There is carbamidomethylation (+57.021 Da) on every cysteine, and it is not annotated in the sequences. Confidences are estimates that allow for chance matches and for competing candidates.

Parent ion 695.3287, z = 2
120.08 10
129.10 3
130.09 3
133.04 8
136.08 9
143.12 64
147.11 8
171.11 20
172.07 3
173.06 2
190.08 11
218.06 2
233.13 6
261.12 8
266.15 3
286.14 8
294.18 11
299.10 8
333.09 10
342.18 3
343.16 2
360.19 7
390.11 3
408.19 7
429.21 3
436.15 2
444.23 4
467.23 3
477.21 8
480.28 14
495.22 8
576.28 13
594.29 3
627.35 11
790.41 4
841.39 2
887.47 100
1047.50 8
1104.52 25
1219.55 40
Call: GIDGCPYFSVFK
Conf.: 0.99
Could also be: none found
Theoretical neutral mass: 1388.6435 Da
Precursor mass error: -0.5 ppm
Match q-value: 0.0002
Source protein: tRNA (adenine(58)-N(1))-methyltransferase non-catalytic subunit TRM6 (LOC113492606, A0A7E5VCB6)
Location: 42-53
Taxon: Trichoplusia ni
Explained peaks: 120.08 immonium F | 129.10 y1-H2O | 130.09 y1-NH3 | 133.04 immonium C(cam) | 136.08 immonium Y | 143.12 a2 | 147.11 y1 | 171.11 b2 | 173.06 internal DG | 218.06 internal GC | 233.13 internal PY-CO | 261.12 internal PY | 286.14 b3 | 294.18 y2 | 333.09 internal DGC | 343.16 b4 | 408.19 internal PYF | 444.23 y7(2+) | 480.28 y4 | 495.22 internal PYFS | 594.29 internal PYFSV | 627.35 y5 | 790.41 y6 | 887.47 y7 | 1047.50 y8 | 1104.52 y9 | 1219.55 y10

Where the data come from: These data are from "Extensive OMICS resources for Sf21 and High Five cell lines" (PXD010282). The study covers Spodoptera frugiperda and Trichoplusia ni. Sample details: strain: High Five; material: cells; extract: tryptic peptides, high pH reversed-phase prefractionated; method: MaxQuant Andromeda peak list, HCD FTMS. Digestion: trypsin. Fragment m/z values are singly charged equivalents where a charge could be assigned, and as recorded otherwise.